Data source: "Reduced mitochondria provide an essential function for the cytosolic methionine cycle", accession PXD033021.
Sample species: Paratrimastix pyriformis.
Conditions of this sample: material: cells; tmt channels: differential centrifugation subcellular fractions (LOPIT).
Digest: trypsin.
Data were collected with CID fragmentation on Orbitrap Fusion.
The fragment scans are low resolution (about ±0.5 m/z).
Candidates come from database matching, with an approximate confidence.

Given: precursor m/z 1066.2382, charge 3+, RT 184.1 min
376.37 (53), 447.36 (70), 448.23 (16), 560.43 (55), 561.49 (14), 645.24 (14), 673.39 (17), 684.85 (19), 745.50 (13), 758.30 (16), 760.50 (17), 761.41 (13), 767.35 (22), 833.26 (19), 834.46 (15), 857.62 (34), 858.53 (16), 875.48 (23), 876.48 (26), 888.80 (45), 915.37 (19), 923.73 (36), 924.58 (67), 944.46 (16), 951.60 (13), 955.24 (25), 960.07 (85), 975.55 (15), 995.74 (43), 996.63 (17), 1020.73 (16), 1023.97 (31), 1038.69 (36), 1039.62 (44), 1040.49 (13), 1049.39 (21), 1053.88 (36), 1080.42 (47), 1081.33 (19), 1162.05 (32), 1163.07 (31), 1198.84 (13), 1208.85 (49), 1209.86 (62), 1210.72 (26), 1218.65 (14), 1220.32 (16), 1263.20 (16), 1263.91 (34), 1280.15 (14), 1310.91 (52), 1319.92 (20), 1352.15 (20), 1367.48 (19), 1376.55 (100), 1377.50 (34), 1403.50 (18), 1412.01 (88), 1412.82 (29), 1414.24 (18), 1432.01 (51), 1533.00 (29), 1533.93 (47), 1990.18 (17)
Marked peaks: 376.37: y1, 447.36: y2, 448.23: y2 isotope, 560.43: y3, 561.49: y3 isotope, 760.50: y5, 833.26: y15++, 857.62: b6, 858.53: b6 isotope, 875.48: y6, 888.80: b15++, 1020.73: y7-H2O, 1023.97: b19++, 1038.69: y7, 1080.42: b20++, 1162.05: b21++, 1208.85: y9, 1533.00: b12
Likeliest peptide: (tmt)-ATWGVLSMENTIGDAAAAGIYDSLLAK(tmt) - 99%
Molecular formula: C137[13C]8H232N32[15N]2O44S
Precursor error: +1.1 ppm
Intensity explained: 31%
Bond coverage: 11 of 26
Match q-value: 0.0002
From protein: CCT-theta (PAPYR_2880, A0ABQ8UNA1)
Residues: 467-493
Species: Paratrimastix pyriformis
Precursor neutral mass: 3195.693 Da
Residues whose order the peaks leave open: A1-L6, S7-I12, G13-A15, S23-L24